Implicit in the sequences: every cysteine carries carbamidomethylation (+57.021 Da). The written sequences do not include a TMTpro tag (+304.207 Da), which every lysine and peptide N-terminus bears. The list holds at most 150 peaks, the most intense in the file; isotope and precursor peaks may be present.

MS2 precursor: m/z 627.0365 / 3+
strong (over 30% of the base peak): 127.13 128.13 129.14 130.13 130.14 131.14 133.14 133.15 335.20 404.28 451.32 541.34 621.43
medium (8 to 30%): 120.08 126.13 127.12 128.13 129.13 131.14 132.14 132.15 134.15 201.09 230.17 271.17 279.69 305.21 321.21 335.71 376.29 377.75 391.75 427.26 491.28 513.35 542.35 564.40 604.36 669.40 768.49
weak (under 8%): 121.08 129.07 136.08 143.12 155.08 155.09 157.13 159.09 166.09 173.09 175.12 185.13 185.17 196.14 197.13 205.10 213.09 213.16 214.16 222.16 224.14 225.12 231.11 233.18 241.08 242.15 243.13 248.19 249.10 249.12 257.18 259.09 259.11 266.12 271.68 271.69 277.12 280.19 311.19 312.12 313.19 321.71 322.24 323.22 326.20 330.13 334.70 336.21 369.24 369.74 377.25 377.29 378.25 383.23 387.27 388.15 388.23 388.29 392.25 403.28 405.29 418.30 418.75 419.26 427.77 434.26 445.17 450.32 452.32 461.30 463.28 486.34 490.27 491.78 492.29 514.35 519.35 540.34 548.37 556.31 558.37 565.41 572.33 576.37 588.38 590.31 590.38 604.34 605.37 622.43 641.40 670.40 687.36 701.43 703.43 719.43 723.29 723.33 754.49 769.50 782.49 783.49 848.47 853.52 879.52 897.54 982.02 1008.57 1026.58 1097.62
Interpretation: VHQLAEEFGLK
Match probability: 0.99
Elemental formula: C74[13C]14H141N17[15N]4O23
Theoretical neutral mass: 1878.0860 Da
Error: +0.9 ppm
Matched intensity: 82%
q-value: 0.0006
Protein: DNA-binding protein SMUBP-2 (Ighmbp2, Q9EQN5)
Taxon: Rattus norvegicus
Precursor neutral mass: 1878.088 Da
Interpreted peaks:
y1 451.32
y2 564.40
y3 621.43
y4 768.49
y5 897.54
y6 1026.58
y7 1097.62
b1 404.28
b2 541.34
b2++ 271.17
b3 669.40
b3++ 335.20
b4 782.49
b4++ 391.75
b5 853.52
b5++ 427.26
b7++ 556.31
y5-H2O 879.52
y6-H2O 1008.57
b3-H2O++ 326.20
b4-NH3++ 383.23
b5-NH3++ 418.75
a1 376.29
a2 513.35
a3 641.40
a4 754.49
internal-LA-CO 157.13
internal-AE-CO 173.09
internal-LA 185.13
internal-AE 201.09
internal-FG 205.10
internal-QL-CO 214.16
internal-EE-H2O 241.08
internal-QL 242.15
internal-EF-CO 249.12
internal-EE 259.09
internal-EF-H2O 259.11
internal-HQ 266.12
internal-EF 277.12
internal-AEE-H2O 312.12
internal-QLA 313.19
internal-AEE 330.13
imm(F) 120.08
tag ion 305.21
reporter 126.13
reporter 127.12
reporter 127.13
reporter 128.13
reporter 128.13
reporter 129.13
reporter 129.14
reporter 130.13
reporter 130.14
reporter 131.14
reporter 131.14
reporter 132.14
reporter 132.15
reporter 133.14
reporter 133.15
reporter 134.15
imm(F) M+1 121.08
b2++ M+1 271.68
b3++ M+1 335.71
b3++ M+2 336.21
a1 M+1 377.29
b4++ M+1 392.25
b1 M+1 405.29
b5++ M+1 427.77
y1 M+1 452.32
a2 M+1 514.35
b2 M+1 542.35
y2 M+1 565.41
y3 M+1 622.43
b3 M+1 670.40
y4 M+1 769.50
b4 M+1 783.49

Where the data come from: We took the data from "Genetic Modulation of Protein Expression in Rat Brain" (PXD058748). The sample derives from Rattus norvegicus. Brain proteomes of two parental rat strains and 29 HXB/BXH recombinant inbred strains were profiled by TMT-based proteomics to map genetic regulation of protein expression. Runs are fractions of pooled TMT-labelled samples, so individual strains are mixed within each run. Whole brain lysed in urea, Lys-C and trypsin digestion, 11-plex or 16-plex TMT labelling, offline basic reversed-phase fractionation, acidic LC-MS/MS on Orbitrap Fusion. Experimental condition: material: whole brain. The digest was prepared with trypsin. The instrument was Orbitrap Fusion, and the fragmentation method was HCD.